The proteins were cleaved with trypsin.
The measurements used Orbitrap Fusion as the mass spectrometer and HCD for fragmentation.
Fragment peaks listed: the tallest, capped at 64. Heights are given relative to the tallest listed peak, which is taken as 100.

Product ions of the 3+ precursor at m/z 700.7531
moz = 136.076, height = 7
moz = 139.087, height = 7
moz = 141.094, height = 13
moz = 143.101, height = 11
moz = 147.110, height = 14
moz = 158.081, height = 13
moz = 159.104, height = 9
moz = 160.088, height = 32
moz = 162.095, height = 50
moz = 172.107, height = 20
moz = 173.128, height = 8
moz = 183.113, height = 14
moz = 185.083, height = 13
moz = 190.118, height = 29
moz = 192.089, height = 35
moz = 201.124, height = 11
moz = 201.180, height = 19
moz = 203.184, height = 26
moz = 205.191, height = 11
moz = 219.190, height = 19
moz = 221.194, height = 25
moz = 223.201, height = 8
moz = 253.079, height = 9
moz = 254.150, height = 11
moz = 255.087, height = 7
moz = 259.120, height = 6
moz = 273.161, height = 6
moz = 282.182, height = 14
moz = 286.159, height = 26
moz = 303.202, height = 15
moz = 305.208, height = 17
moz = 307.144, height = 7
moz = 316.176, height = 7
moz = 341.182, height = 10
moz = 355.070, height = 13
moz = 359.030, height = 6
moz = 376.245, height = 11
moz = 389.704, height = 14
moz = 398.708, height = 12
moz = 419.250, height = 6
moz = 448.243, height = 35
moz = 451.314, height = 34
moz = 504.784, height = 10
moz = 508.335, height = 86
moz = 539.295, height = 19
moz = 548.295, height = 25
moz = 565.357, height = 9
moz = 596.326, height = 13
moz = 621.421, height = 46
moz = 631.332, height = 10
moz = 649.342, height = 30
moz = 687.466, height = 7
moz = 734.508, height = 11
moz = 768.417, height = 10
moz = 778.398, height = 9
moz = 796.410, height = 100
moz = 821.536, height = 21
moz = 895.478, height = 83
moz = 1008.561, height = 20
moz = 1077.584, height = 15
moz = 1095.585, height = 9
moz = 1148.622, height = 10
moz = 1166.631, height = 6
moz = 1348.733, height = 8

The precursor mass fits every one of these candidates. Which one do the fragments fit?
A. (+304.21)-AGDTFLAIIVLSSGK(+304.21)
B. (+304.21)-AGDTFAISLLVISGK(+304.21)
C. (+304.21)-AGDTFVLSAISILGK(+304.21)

C, that is, (+304.21)-AGDTFVLSAISILGK(+304.21).

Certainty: very high
Matched peaks:
b5	796.41
y2	508.34
b6	895.48
y3	621.42
y1	451.31
b4	649.34
b3	548.30
y5	821.54
b7	1008.56
b8-18	1077.58
y4	734.51
b1	376.25
b4-18	631.33
a5	768.42
b9-18	1148.62
b5-18	778.40
b8	1095.59
b11-18	1348.73
b9	1166.63